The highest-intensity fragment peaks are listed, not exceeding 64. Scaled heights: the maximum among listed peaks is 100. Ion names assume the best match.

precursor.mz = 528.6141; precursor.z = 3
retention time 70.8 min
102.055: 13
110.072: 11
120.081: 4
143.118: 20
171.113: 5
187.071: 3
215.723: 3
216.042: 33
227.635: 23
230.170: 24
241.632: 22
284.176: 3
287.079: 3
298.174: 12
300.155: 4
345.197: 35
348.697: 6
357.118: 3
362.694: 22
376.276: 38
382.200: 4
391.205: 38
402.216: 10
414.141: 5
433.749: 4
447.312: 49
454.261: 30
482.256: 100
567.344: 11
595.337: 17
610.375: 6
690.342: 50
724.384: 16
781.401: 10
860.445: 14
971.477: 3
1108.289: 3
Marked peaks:
  376.276 y1 +K[+229.1629]
  447.312 y2 +A
  690.342 y3 +Y[+79.9663]
  402.216 y4²⁺ +L
  860.445 y5 +G
  345.197 b1 +[+229.1629]-D
  482.256 b2 +H
  241.632 b2²⁺
  595.337 b3 +L
  298.174 b3²⁺
  724.384 b4 +E
  362.694 b4²⁺
  781.401 b5 +G
  391.205 b5²⁺
  971.477 y6-H2O
  382.200 b5-H2O²⁺
  454.261 a2
  567.344 a3
  143.118 int(GL-CO)
  171.113 int(GL)
  187.071 int(EG)
  300.155 int(LEG)
  357.118 int(LY[+79.9663])
  414.141 int(GLY[+79.9663])
  102.055 imm E
  110.072 imm H
  216.042 imm Y(ph)
  230.170 tag ion
Assignment: [+229.1629]-DHLEGLY[+79.9663]AK[+229.1629], 99%
Mods: a TMT 6/10/11-plex tag on the N-terminus, phosphorylation on Y7 and a TMT 6/10/11-plex tag on K9 | Formula: C63[13C]8H113N14[15N]2O22P | Monoisotopic mass: 1582.8162 Da | Explained intensity: 92% | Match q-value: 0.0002 | Observed mass: 1582.820 Da | Stretches of unproven order: none

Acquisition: Origin (species): Homo sapiens. Experimental condition: material: epithelial cells; health: HER2-positive breast cancer; extract: phosphotyrosine immunoprecipitation and IMAC phosphopeptide enrichment. Proteins were digested with trypsin. Peptides were fragmented with HCD and the spectra were recorded on Q Exactive.